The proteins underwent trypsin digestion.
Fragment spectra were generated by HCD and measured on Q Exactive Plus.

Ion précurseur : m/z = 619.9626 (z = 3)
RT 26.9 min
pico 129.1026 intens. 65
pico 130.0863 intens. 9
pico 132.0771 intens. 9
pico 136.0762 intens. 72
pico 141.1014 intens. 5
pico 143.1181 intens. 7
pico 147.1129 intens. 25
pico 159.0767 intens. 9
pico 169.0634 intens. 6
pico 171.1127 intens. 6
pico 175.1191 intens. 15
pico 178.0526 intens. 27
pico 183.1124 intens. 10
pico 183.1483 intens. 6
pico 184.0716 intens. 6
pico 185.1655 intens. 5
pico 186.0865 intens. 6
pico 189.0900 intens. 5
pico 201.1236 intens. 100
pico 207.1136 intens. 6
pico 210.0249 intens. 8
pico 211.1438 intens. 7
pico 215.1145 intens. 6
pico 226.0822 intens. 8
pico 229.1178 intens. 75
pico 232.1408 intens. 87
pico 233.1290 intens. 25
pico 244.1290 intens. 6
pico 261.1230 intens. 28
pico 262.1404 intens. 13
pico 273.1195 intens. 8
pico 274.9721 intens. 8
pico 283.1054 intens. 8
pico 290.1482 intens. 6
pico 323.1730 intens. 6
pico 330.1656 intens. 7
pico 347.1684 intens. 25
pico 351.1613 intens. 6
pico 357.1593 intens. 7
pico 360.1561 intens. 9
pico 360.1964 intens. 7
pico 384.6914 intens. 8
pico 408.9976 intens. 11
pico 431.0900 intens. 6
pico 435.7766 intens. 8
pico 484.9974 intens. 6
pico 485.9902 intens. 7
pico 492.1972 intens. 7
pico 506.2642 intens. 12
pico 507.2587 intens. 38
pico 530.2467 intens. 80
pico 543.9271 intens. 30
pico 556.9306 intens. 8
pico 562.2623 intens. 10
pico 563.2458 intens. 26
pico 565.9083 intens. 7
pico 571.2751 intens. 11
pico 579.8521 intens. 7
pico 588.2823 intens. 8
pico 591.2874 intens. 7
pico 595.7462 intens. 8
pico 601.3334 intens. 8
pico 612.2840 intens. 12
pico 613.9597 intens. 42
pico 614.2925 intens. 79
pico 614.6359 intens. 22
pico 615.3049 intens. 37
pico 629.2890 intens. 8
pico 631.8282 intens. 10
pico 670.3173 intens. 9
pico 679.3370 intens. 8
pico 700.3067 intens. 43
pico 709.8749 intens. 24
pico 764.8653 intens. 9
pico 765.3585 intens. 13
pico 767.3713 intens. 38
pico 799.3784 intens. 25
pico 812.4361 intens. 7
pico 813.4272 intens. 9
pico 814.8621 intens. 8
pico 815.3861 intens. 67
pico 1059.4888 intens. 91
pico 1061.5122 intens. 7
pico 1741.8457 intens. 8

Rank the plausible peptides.
VETGNQGIPYVHTDDGR
Probability: 0.99

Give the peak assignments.
immonium Y = 136.0762 | GI-CO internal = 143.1181 | TG internal = 159.0767 | GI internal = 171.1127 | y1 = 175.1191 | IP-CO internal = 183.1483 | QG internal = 186.0865 | a2 = 201.1236 | IP internal = 211.1438 | y2-NH3 = 215.1145 | b2 = 229.1178 | y2 = 232.1408 | PY-CO internal = 233.1290 | PY internal = 261.1230 | y5-H2O²⁺ = 273.1195 | b3 = 330.1656 | y3 = 347.1684 | y9²⁺ = 530.2467 | y15³⁺ = 543.9271 | y5 = 563.2458 | p-H2O³⁺ = 613.9597 | p-NH3³⁺ = 614.2925 | y11²⁺ = 615.3049 | b6 = 629.2890 | y12-H2O²⁺ = 670.3173 | y12²⁺ = 679.3370 | y6 = 700.3067 | y14²⁺ = 764.8653 | y7 = 799.3784 | y15²⁺ = 815.3861 | y9 = 1059.4888